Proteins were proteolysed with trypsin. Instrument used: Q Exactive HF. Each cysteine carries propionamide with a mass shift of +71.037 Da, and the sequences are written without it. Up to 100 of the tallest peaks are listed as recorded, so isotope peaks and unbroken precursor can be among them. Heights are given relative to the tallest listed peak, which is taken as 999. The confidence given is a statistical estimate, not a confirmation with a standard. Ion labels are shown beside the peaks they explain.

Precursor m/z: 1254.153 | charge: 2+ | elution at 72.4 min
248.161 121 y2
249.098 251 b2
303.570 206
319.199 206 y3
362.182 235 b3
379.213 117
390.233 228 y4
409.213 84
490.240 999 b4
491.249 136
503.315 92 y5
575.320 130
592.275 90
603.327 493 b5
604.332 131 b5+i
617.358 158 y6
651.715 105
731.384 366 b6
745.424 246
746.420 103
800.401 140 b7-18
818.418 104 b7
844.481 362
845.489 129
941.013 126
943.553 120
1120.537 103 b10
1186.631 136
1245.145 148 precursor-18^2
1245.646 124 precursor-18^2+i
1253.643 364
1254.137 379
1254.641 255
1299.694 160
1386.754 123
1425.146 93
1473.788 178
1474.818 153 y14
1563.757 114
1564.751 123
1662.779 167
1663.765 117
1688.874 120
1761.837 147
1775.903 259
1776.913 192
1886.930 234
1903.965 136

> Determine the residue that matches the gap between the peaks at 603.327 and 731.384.
Taking the difference yields 128.057, in agreement with glutamine (Q), residue mass 128.059.

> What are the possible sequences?
1) (pyro)-QHLQIQSSQSSLDDVIKNLAATK (99%)

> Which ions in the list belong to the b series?
b2, b3, b4, b5, b6, b7 and b10.

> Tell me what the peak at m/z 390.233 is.
m/z 390.233 is due to y4, that is, the last 4 residues (AATK), charge 1+.

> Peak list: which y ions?
y2, y3, y4, y5, y6 and y14.